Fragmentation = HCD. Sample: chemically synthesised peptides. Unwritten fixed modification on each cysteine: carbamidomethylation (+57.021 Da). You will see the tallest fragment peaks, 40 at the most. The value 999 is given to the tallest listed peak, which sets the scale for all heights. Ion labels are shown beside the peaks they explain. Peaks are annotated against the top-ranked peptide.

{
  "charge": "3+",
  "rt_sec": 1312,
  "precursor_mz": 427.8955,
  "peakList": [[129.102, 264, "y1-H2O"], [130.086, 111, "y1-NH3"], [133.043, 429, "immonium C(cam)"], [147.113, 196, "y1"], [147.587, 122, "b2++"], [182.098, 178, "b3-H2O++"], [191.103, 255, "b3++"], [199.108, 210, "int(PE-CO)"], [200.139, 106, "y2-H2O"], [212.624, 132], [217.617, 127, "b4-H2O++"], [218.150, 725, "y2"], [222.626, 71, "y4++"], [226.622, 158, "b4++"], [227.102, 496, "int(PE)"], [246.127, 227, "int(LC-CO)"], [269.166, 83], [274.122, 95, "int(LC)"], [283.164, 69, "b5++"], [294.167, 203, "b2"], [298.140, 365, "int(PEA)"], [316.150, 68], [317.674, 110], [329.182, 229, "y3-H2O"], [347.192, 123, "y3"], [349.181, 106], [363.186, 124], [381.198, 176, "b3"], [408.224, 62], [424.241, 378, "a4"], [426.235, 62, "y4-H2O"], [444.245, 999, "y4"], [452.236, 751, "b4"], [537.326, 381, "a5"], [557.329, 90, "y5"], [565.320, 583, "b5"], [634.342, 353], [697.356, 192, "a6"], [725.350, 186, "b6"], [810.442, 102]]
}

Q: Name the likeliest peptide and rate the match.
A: RHSALCIPEAK
Certainty: 99%
Other possibilities: none

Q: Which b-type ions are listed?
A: b2, b3, b4, b5 and b6.